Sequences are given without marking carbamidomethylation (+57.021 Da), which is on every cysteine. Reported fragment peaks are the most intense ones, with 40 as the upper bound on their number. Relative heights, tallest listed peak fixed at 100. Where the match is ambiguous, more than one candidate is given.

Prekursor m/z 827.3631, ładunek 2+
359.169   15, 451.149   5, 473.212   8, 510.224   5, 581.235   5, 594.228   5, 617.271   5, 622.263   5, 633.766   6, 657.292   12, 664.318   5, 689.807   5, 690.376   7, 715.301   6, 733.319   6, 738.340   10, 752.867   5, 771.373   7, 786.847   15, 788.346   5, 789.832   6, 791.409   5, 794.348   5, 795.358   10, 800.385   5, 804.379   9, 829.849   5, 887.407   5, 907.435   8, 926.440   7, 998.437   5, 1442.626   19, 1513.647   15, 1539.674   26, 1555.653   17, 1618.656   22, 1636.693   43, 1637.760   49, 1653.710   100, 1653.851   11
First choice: NPFNCNLHFSM[Oxidation]EK (high, 99%)
Mods: oxidation on M11 | Monoisotopic mass: 1652.7075 Da | Share of listed intensity explained: 41% | Backbone bonds with an ion: 8 of 12 | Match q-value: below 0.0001 | Order not shown by the fragments: C5-N6, S10-K13
Fragment ions:
- 510.22: y4
- 657.29: y5
- 794.35: y6
- 907.44: y7
- 1442.63: y11
- 1539.67: y12
- 359.17: b3
- 473.21: b4
- 795.36: precursor-CH4SO²⁺
- 1653.71: precursor

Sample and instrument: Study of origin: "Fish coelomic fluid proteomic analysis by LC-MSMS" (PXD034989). For digestion, trypsin was used. Mass spectrometer used: timsTOF Pro.